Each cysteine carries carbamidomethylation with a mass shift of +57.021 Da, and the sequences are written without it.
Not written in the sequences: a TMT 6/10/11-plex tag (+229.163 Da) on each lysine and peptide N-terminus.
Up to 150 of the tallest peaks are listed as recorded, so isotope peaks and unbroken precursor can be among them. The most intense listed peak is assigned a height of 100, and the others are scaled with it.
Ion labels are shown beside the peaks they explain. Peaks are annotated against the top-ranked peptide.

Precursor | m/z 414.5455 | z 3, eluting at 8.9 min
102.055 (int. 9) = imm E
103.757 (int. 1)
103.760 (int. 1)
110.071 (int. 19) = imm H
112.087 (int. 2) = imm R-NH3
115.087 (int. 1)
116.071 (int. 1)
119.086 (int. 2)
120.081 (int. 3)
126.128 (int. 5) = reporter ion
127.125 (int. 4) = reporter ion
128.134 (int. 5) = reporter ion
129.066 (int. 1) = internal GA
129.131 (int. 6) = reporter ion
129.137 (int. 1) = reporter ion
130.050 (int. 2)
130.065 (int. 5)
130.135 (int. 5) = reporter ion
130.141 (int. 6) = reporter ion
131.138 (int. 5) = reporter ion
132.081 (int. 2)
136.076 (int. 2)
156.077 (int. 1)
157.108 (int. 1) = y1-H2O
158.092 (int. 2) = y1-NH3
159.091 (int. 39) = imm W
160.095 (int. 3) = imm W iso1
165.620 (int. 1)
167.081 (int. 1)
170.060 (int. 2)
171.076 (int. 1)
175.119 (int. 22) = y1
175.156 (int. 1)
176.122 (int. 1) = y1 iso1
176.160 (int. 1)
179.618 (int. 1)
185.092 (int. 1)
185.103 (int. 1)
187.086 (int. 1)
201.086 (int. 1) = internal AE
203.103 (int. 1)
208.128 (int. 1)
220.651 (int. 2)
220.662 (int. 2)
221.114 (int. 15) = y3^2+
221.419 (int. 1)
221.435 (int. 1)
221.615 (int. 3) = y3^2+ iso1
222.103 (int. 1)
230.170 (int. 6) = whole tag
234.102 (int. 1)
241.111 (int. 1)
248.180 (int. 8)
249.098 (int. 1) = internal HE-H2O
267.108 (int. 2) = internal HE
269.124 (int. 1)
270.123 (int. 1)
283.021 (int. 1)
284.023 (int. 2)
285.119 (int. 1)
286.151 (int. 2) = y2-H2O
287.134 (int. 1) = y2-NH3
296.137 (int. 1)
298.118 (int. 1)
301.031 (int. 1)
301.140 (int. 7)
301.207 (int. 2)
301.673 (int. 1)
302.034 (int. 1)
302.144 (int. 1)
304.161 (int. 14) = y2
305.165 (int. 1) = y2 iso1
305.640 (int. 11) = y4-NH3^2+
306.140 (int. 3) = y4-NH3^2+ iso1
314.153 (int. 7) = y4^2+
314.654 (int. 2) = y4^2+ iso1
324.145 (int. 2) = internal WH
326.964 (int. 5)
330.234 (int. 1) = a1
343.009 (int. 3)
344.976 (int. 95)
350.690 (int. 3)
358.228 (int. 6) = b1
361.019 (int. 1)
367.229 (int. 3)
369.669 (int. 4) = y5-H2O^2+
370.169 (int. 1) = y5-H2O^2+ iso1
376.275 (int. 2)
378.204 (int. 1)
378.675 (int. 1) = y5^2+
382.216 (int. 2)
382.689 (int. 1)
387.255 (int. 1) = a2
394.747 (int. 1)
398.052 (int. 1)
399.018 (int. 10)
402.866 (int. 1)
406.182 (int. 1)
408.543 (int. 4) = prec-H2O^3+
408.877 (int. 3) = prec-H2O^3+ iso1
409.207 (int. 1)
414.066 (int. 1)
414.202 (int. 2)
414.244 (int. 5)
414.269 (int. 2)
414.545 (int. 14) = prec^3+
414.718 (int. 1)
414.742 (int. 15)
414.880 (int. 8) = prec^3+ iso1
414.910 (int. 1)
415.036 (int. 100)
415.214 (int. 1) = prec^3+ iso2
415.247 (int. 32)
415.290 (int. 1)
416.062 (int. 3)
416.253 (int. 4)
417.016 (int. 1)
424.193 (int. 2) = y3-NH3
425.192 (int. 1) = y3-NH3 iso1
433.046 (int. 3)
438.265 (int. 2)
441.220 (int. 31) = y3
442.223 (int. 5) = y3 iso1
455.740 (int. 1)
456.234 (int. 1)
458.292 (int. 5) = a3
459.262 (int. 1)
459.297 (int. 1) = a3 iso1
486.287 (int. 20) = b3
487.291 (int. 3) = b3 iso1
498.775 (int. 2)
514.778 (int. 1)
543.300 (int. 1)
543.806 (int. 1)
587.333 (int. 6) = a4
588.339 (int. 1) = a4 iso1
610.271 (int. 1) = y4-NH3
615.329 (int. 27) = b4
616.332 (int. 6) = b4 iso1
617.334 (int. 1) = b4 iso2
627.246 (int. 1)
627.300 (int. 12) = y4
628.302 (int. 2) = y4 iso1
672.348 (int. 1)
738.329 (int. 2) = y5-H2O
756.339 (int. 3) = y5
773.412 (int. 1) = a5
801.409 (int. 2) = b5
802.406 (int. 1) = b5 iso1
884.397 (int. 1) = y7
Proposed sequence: QGAEWHER
How sure: 99%
Elemental formula: C51[13C]4H81N16[15N]O16
Explained intensity: 50%
Bond coverage: 6 of 7
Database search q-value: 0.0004
Order taken from the database: G2-A3

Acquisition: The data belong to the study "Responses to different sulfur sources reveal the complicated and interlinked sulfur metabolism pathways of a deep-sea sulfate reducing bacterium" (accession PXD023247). The sample under study is from Oceanidesulfovibrio marinus. Sample conditions: run type: fraction series; strain: CS1; material: cells. The enzyme used for digestion was trypsin. Fragmentation by HCD; spectra measured on Q Exactive Plus.